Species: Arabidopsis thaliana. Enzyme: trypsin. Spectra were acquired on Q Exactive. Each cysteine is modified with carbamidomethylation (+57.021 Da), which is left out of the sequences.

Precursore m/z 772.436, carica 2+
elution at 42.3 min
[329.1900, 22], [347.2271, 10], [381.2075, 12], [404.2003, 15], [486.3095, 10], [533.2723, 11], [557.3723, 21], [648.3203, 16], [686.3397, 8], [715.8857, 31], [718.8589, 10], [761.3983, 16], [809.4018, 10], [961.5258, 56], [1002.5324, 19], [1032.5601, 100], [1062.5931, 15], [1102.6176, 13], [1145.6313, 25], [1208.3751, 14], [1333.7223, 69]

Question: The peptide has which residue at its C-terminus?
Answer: That is lysine (K).

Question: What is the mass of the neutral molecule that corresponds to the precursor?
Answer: The expression (m/z − 1.00728) × 2 evaluates to 1542.857 Da.

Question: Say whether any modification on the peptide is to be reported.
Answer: No, nothing to report.

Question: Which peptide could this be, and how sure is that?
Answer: LPSTIASLLDADSLK
Estimated confidence: 99%

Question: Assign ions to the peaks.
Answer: 347.2271 y3 | 648.3203 y6 | 761.3983 y7 | 381.2075 y7 2+ | 961.5258 y9 | 1032.5601 y10 | 1145.6313 y11 | 1333.7223 y13 | 715.8857 y14 2+

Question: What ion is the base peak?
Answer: m/z 1032.5601 corresponds to y10, i.e. the last 10 residues (ASLLDADSLK), charge 1+.

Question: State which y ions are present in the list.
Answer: y3, y6, y7, y9, y10, y11, y13 and y14.

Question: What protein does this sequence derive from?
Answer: DNA topoisomerase (At4g31210, F4JRX3), residues 837 to 851 (shared; other genes: 4).

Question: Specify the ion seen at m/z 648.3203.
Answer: The signal at m/z 648.3203 corresponds to y6, namely the last 6 residues (DADSLK), charge 1+.